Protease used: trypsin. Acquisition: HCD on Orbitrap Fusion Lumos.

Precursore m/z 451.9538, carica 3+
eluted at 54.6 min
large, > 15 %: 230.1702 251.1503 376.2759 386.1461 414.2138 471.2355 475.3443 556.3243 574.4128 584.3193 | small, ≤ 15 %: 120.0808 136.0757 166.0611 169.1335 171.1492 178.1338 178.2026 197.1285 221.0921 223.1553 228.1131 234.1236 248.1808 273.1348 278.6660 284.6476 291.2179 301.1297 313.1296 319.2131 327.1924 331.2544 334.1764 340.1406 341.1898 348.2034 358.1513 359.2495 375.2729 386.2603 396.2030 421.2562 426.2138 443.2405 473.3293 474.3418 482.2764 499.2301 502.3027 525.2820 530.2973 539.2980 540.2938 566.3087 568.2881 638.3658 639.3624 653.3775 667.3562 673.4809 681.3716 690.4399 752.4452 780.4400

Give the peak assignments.
376.2759 = y1 | 475.3443 = y2 | 574.4128 = y3 | 673.4809 = y4 | 251.1503 = b2 | 414.2138 = b3 | 471.2355 = b4 | 584.3193 = b5 | 681.3716 = b6 | 341.1898 = b6++ | 780.4400 = b7 | 359.2495 = y1-NH3 | 396.2030 = b3-H2O | 566.3087 = b5-H2O | 223.1553 = a2 | 443.2405 = a4 | 556.3243 = a5 | 653.3775 = a6 | 752.4452 = a7 | 169.1335 = PV-CO internal | 197.1285 = PV internal | 221.0921 = YG internal | 273.1348 = HY-CO internal | 301.1297 = HY internal | 334.1764 = YGL internal | 358.1513 = HYG internal | 136.0757 = imm(Y) | 230.1702 = cleaved tag

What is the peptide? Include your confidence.
LHYGLPVVVK(tmt) (prob. 99%)

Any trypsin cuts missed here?
No missed cleavages.

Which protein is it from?
Catenin beta-1 (Ctnnb1, Q02248), residues 487 to 496.

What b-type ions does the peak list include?
b2, b3, b4, b5, b6 and b7.